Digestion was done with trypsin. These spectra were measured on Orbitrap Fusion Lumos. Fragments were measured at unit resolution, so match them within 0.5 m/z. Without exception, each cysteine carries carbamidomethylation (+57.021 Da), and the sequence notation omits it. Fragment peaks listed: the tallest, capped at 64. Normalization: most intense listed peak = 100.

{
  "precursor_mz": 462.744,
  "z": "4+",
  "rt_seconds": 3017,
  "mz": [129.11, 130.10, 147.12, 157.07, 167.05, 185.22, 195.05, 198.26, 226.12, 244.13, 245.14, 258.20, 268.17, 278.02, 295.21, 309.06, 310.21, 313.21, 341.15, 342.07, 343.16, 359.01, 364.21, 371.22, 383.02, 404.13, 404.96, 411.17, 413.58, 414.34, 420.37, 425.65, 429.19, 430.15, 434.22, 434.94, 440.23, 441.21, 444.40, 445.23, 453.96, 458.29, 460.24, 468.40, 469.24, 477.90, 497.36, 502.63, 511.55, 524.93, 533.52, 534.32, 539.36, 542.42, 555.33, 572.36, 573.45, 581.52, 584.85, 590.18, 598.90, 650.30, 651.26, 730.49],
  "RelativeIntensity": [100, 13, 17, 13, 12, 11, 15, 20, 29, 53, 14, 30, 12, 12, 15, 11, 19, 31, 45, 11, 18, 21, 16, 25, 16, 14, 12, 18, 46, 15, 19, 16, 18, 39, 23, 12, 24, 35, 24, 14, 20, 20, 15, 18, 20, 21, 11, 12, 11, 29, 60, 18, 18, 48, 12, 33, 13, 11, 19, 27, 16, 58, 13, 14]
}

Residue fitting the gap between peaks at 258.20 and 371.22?
The residue mass of leucine or isoleucine (L/I) is 113.08, which matches the gap of 113.02.

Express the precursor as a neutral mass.
1846.947 Da, obtained as 4 × (m/z − 1.00728).

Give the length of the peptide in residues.
16 residues in total.

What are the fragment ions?
m/z 147.12: y1 +K
m/z 244.13: y2 +P
m/z 411.17: y3 +S[Phospho]
m/z 258.20: b2 +RT
m/z 371.22: b3 +L
m/z 458.29: b4 +S
m/z 572.36: b5 +N
m/z 434.22: b8^2 +TGH
m/z 477.90: b9^2 +S
m/z 542.42: b10^2 +E
m/z 598.90: b11^2 +I
m/z 226.12: y2-H2O
m/z 313.21: y3-H3PO4
m/z 440.23: b4-H2O
m/z 555.33: b5-NH3
m/z 533.52: b10-H2O^2
m/z 129.11: a1 or y1-H2O
m/z 441.21: y4-H3PO4 or b4-NH3
m/z 539.36: y4 or y10-H3PO4^2
m/z 730.49: b7 or y13-H2O^2
m/z 573.45: b5 isotope

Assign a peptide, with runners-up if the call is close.
RTLSNTGHSEIIKS[Phospho]PK
Confidence in the match: secure, 99%

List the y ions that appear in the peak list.
y1, y2 and y3.

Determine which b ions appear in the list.
b2, b3, b4, b5, b8, b9, b10 and b11.